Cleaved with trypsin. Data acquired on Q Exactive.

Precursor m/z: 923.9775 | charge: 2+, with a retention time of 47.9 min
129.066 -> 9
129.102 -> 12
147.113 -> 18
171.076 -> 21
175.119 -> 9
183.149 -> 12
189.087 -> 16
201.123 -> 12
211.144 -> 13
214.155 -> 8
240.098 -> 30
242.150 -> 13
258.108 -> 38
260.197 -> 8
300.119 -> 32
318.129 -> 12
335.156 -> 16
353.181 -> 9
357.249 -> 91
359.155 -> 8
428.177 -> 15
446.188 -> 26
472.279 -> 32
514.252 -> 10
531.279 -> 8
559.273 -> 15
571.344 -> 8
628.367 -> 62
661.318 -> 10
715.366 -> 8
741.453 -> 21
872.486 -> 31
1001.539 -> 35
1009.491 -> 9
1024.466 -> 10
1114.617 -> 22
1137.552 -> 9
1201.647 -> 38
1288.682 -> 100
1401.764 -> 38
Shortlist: {"STEQLSSLEMIGVDPLK": "confident"}
Modified residues: none | Monoisotopic mass: 1845.9394 Da | Precursor error: +0.6 ppm | Matched intensity: 89% | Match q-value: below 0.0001 | Residues whose order the peaks leave open: S1-T2
Ion assignments: 147.113 [y1+]; 260.197 [y2+]; 357.249 [y3+]; 472.279 [y4+]; 571.344 [y5+]; 628.367 [y6+]; 741.453 [y7+]; 872.486 [y8+]; 1001.539 [y9+]; 1114.617 [y10+]; 1201.647 [y11+]; 1288.682 [y12+]; 1401.764 [y13+]; 189.087 [b2+]; 318.129 [b3+]; 446.188 [b4+]; 559.273 [b5+]; 129.102 [y1-H2O+]; 171.076 [b2-H2O+]; 300.119 [b3-H2O+]; 428.177 [b4-H2O+]; 531.279 [a5+]; 183.149 [internal PL-CO]; 201.123 [internal LS]; 211.144 [internal PL]; 214.155 [internal QL-CO]; 240.098 [internal EQ-H2O]; 242.150 [internal QL]; 258.108 [internal EQ]; 359.155 [internal TEQ]